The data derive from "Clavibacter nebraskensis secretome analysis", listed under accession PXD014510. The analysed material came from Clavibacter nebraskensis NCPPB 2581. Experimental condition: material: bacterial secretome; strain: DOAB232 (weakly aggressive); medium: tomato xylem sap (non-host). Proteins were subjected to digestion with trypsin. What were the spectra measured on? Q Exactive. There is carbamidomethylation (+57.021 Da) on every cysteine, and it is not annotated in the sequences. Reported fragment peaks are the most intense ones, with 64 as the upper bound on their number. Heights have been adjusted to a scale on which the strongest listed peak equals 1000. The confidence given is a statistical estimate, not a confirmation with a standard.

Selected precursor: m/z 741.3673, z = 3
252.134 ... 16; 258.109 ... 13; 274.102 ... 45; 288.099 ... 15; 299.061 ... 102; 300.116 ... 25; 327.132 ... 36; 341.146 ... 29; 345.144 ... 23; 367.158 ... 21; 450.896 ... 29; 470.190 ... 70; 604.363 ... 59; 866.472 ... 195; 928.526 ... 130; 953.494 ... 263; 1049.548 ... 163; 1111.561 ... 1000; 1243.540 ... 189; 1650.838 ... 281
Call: ASDAAPDQELLGTSDFSTLGVK
Confidence: 90%
Chemical formula: C95H152N24O37
Calculated monoisotopic mass: 2221.0750 Da
Matched intensity: 64%
Cleavages seen: 6 of 21
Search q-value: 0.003
Protein: Conserved membrane protein (CMN_02285, A0AAI9EL71)
Protein positions: 125-146
Neutral mass: 2221.080 Da
Order taken from the database: A1-D3, A5-L11, G12-T13, D15-F16, S17-K22
Matched peaks:
| m/z | ion |
|---|---|
| 258.109 | internal QE |
| 274.102 | b3 |
| 327.132 | b4-18 |
| 341.146 | internal PDQ |
| 345.144 | b4 |
| 470.190 | internal PDQE |
| 604.363 | y6 |
| 866.472 | y8 |
| 953.494 | y9 |
| 1111.561 | y11 |